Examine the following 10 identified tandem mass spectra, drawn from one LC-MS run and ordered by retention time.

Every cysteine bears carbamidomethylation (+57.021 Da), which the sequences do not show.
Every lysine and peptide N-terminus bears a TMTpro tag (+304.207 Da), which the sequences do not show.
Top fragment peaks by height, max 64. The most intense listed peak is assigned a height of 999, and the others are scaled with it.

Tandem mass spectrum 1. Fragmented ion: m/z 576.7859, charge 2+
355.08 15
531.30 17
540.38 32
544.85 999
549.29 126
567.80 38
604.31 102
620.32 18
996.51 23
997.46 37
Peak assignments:
* 549.29 = b2
* 604.31 = y6
* 567.80 = parent-18(2+)
* 620.32 = b3
* 531.30 = b2-18
Proposed sequence: EDAPGGM(+15.99)R
P(correct): 90%
Lower-ranked matches: nothing close
Calculated monoisotopic mass: 1151.5566 Da; Precursor mass error: +0.6 ppm; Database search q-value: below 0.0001; Organism: Streptomyces formicae; Stretches of unproven order: E1-D2, P4-R8

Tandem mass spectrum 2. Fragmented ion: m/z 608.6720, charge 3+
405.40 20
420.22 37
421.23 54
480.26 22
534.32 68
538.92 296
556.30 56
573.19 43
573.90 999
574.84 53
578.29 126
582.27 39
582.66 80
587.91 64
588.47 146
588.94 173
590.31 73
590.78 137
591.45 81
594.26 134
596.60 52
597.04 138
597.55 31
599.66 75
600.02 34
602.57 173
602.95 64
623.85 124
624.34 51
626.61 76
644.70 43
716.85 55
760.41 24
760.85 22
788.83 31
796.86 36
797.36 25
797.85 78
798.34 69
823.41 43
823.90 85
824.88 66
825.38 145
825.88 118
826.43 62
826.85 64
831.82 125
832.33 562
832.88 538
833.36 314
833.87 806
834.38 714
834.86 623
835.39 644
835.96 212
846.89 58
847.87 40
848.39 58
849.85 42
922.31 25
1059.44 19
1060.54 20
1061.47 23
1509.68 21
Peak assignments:
* 602.57 = parent-18(3+)
* 825.38 = b10(2+)
* 578.29 = b3
* 623.85 = y8(2+)
* 590.31 = y2-17
* 716.85 = y10(2+)
* 421.23 = a2
* 922.31 = b6
* 480.26 = y6(2+)
* 1060.54 = y7
* 1059.44 = b7
Proposed sequence: SGEWTGHTGKR
P(correct): 90%
Lower-ranked matches: nothing close
Calculated monoisotopic mass: 1822.9935 Da; Precursor mass error: +0.4 ppm; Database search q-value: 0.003; Organism: Streptomyces formicae; Stretches of unproven order: G2-E3, T8-K10

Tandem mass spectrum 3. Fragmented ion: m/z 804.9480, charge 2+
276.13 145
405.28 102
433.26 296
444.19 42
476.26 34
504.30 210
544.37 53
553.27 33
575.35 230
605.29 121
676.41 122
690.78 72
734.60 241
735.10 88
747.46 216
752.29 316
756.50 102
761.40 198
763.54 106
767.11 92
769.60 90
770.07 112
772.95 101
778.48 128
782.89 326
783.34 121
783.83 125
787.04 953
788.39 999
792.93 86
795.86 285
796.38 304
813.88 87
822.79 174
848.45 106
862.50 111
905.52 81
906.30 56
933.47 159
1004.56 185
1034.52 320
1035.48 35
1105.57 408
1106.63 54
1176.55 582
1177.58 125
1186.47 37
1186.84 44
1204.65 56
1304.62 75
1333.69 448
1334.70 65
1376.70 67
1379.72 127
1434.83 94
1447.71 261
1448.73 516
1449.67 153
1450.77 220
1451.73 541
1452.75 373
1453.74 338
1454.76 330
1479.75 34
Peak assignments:
* 1176.55 = y12
* 1333.69 = b11
* 1105.57 = y11
* 1034.52 = y10
* 796.38 = parent-18(2+)
* 433.26 = b1
* 575.35 = b3
* 747.46 = b5
* 504.30 = y4 or b2
* 761.40 = y7
* 1004.56 = b8
* 933.47 = y9
* 276.13 = y2
* 1177.58 = y12 M+1
* 676.41 = b4
* 605.29 = y5
* 862.50 = y8
* 848.45 = b6
* 405.28 = a1 or y3
* 1434.83 = b12
* 905.52 = b7
* 1334.70 = b11 M+1
* 1204.65 = b10
* 1106.63 = y11 M+1
* 544.37 = y11-18(2+)
* 1186.84 = b10-18
* 1035.48 = y10 M+1
* 476.26 = a2
* 553.27 = y11(2+)
Proposed sequence: QAATATGVTVETR
P(correct): 99%
Lower-ranked matches: nothing close
Calculated monoisotopic mass: 1607.8803 Da; Precursor mass error: +0.7 ppm; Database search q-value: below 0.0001; Organism: Streptomyces formicae; Stretches of unproven order: T9-V10

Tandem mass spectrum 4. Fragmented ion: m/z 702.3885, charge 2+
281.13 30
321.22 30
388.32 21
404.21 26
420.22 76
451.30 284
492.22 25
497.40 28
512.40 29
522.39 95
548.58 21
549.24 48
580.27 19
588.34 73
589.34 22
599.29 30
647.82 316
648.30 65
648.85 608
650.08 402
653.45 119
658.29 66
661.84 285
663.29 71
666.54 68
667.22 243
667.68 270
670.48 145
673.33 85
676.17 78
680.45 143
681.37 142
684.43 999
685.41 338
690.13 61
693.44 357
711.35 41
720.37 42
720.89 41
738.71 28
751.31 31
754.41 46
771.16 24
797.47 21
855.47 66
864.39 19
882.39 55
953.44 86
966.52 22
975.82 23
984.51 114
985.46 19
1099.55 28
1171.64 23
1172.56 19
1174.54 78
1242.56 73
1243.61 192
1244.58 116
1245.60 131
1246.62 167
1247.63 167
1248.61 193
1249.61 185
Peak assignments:
* 693.44 = parent-18(2+)
* 451.30 = y1
* 653.45 = y3
* 984.51 = y6
* 522.39 = y2
* 953.44 = b6
* 420.22 = b1
* 855.47 = y5
* 882.39 = b5
* 549.24 = b2
* 754.41 = y4
* 751.31 = b4
* 966.52 = y6-18
* 985.46 = y6 M+1
* 864.39 = b5-18
Proposed sequence: DETTMAK
P(correct): 99%
Lower-ranked matches: nothing close
Calculated monoisotopic mass: 1402.7623 Da; Precursor mass error: +0.1 ppm; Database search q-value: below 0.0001; Organism: Streptomyces formicae; Stretches of unproven order: none

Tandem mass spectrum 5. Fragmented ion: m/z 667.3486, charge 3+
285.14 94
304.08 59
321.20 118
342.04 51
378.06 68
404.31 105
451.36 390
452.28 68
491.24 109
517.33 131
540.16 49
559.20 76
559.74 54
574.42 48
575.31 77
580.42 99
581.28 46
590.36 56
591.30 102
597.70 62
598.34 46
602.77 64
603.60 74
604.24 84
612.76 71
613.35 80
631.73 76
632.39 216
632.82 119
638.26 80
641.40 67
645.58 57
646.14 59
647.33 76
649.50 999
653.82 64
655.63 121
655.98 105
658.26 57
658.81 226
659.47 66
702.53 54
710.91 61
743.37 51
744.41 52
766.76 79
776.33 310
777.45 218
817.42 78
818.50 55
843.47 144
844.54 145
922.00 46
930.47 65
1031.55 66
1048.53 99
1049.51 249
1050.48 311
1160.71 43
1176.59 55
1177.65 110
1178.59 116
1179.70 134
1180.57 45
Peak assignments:
* 649.50 = y3-18
* 451.36 = y1
* 776.33 = b5
* 580.42 = y2
* 647.33 = b4
* 612.76 = y8(2+)
* 452.28 = y1 M+1
* 710.91 = b11(2+)
* 590.36 = b3
* 581.28 = y2 M+1
Proposed sequence: TALGEPEDSESEK
P(correct): 90%
Lower-ranked matches: nothing close
Calculated monoisotopic mass: 1999.0243 Da; Precursor mass error: -0.2 ppm; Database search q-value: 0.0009; Organism: Streptomyces formicae; Stretches of unproven order: T1-L3, P6-S11

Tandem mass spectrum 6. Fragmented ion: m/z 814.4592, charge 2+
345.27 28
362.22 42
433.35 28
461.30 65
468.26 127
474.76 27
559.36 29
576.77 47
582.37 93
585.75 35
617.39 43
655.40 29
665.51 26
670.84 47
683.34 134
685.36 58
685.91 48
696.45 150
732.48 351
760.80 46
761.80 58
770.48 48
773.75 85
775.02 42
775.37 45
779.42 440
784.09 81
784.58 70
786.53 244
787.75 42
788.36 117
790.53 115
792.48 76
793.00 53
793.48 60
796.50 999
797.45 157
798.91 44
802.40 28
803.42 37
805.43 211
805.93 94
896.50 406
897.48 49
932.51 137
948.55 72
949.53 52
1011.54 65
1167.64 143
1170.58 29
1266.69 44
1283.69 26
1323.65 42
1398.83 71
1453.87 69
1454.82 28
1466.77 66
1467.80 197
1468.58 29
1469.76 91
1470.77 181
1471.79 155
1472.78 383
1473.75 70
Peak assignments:
* 896.50 = y8
* 732.48 = b5
* 805.43 = parent-18(2+)
* 696.45 = y6
* 1167.64 = y11
* 932.51 = b7
* 1453.87 = b12
* 461.30 = b2
* 1011.54 = y9
* 897.48 = y8 M+1
* 1266.69 = y12
* 617.39 = b4
* 362.22 = b1
* 803.42 = b6
* 559.36 = y5
* 1170.58 = b9
* 1454.82 = b12 M+1
* 433.35 = a2
* 345.27 = y3
* 1283.69 = b10
Proposed sequence: GVGVDAEHTIGIR
P(correct): 99%
Lower-ranked matches: nothing close
Calculated monoisotopic mass: 1626.9014 Da; Precursor mass error: +1.5 ppm; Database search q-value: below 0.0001; Organism: Streptomyces formicae; Stretches of unproven order: G3-V4, G11-I12

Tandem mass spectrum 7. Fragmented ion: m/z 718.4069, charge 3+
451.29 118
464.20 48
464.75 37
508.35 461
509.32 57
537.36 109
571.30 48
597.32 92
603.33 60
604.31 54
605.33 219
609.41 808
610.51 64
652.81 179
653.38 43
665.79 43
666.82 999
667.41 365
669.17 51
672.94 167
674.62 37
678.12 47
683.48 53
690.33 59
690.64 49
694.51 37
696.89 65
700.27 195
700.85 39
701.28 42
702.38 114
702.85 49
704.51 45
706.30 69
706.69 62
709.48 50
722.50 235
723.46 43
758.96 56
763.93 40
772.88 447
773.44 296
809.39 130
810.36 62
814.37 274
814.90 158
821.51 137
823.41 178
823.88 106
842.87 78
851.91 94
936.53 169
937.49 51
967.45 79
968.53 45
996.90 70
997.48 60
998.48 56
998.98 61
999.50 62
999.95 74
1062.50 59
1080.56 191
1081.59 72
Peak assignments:
* 666.82 = b9(2+)
* 609.41 = y3 or b8(2+)
* 508.35 = y2
* 772.88 = b11(2+)
* 814.37 = b12-18(2+)
* 722.50 = y4
* 1080.56 = b7
* 823.41 = b12(2+)
* 936.53 = y6
* 672.94 = y10(2+)
* 821.51 = y5
* 809.39 = b4
* 451.29 = y1
* 537.36 = y7(2+)
* 967.45 = b6
* 1081.59 = b7 M+1
* 810.36 = b4 M+1
* 509.32 = y2 M+1
* 937.49 = y6 M+1
* 968.53 = b6 M+1
* 723.46 = y4 M+1
* 694.51 = b3
Proposed sequence: EFIDGTLHDVLTGK
P(correct): 99%
Lower-ranked matches: nothing close
Calculated monoisotopic mass: 2152.2025 Da; Precursor mass error: -1.7 ppm; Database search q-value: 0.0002; Organism: Streptomyces formicae; Stretches of unproven order: E1-I3, G5-T6

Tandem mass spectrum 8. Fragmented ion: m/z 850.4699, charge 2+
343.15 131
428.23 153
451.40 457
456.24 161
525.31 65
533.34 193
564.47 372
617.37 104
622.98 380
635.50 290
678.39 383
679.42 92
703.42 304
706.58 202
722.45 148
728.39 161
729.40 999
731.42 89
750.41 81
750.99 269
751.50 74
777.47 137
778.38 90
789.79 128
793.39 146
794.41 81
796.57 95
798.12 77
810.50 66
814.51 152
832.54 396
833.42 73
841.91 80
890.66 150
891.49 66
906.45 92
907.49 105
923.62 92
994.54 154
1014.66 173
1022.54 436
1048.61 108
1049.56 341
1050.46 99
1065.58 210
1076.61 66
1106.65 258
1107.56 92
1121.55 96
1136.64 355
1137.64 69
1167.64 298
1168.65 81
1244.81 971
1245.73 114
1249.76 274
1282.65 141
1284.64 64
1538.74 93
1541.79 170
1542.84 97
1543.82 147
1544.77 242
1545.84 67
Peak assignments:
* 1022.54 = b6
* 678.39 = y5
* 1167.64 = y9
* 533.34 = b2
* 994.54 = a6
* 793.39 = y6
* 1282.65 = y10
* 777.47 = b4-17
* 907.49 = b5
* 1121.55 = b7
* 906.45 = y7
* 679.42 = y5 M+1
* 778.38 = b4-17 M+1
* 1168.65 = y9 M+1
* 1284.64 = b8
Proposed sequence: IDNFLDVYLQR
P(correct): 90%
Lower-ranked matches: nothing close
Calculated monoisotopic mass: 1698.9266 Da; Precursor mass error: -0.8 ppm; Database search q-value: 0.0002; Organism: Streptomyces formicae; Stretches of unproven order: N3-F4, L9-R11

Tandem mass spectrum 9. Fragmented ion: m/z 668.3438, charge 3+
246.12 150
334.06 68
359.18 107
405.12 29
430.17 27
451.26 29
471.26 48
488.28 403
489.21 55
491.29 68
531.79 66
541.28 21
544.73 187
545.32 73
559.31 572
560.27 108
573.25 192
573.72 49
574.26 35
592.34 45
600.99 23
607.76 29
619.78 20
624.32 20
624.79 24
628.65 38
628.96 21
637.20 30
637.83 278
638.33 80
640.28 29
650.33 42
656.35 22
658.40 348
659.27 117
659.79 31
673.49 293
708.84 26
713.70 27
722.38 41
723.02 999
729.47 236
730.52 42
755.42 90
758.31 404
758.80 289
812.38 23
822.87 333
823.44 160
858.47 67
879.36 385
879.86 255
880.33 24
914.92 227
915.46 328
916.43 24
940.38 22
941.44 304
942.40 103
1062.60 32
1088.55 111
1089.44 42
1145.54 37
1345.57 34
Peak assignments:
* 723.02 = b10(2+)
* 559.31 = y5
* 758.31 = b11(2+)
* 488.28 = y4
* 879.36 = b13(2+)
* 658.40 = y6
* 822.87 = b12(2+)
* 915.46 = y9
* 941.44 = b5
* 673.49 = b9(2+)
* 637.83 = b8(2+)
* 729.47 = y7
* 914.92 = b14(2+)
* 573.25 = b7(2+)
* 544.73 = b6(2+)
* 246.12 = y2
* 659.27 = y6 M+1
* 1088.55 = b6
* 560.27 = y5 M+1
* 359.18 = y3
* 942.40 = b5 M+1
* 755.42 = b3
* 491.29 = b1
* 858.47 = y8
* 531.79 = y10(2+)
* 489.21 = y4 M+1
* 592.34 = b2
* 1089.44 = b6 M+1
* 730.52 = y7 M+1
* 1145.54 = b7
* 1345.57 = b9
* 1062.60 = y10
* 640.28 = y6-18
* 624.79 = y12(2+)
* 916.43 = y9 M+1
* 812.38 = b4
* 541.28 = y5-18
* 628.96 = b8-18(2+)
Proposed sequence: WTYGEFGEAVAELAR
P(correct): 99%
Lower-ranked matches: nothing close
Calculated monoisotopic mass: 2002.0121 Da; Precursor mass error: -1.3 ppm; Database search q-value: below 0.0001; Organism: Streptomyces formicae; Stretches of unproven order: none

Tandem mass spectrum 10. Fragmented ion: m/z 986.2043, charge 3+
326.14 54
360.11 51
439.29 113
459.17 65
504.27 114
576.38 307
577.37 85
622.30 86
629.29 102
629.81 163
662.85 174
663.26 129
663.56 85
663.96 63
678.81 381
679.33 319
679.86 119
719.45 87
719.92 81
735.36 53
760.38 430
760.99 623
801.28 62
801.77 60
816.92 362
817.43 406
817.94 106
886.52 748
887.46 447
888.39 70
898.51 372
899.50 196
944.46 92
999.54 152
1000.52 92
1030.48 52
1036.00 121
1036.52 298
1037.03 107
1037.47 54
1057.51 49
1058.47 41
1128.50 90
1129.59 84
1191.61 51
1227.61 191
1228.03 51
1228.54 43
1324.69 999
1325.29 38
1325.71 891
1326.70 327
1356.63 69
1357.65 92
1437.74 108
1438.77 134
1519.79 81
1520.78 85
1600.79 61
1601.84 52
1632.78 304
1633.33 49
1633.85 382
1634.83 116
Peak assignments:
* 1324.69 = y12
* 886.52 = y8
* 887.46 = y8 M+1
* 760.38 = b12(2+)
* 817.43 = b13(2+)
* 898.51 = b7
* 576.38 = b3
* 1632.78 = b13
* 1036.52 = b17(2+)
* 899.50 = b7 M+1
* 1227.61 = y11
* 662.85 = y12(2+)
* 999.54 = y9
* 504.27 = y4
* 1437.74 = y13
* 629.29 = b10(2+)
* 1000.52 = y9 M+1
* 1128.50 = y10
* 719.45 = y13(2+)
* 577.37 = b3 M+1
* 1520.78 = b12 M+1
* 1519.79 = b12
* 1356.63 = b11
* 1600.79 = y14
* 1030.48 = y18(2+)
* 1601.84 = y14 M+1
* 1191.61 = y22(2+)
Proposed sequence: GTLPPGAPDFVYLPVEIPEGVSELR
P(correct): 90%
Lower-ranked matches: nothing close
Calculated monoisotopic mass: 2955.5918 Da; Precursor mass error: -0.3 ppm; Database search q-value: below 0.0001; Organism: Streptomyces formicae; Stretches of unproven order: G1-L3, P4-A7, P8-F10, P18-V21, S22-R25

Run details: Origin (species): Streptomyces formicae. Digestion: trypsin. Precursors were fragmented using CID; instrument: Orbitrap Eclipse. MS2 resolution: low (0.5 m/z tolerance).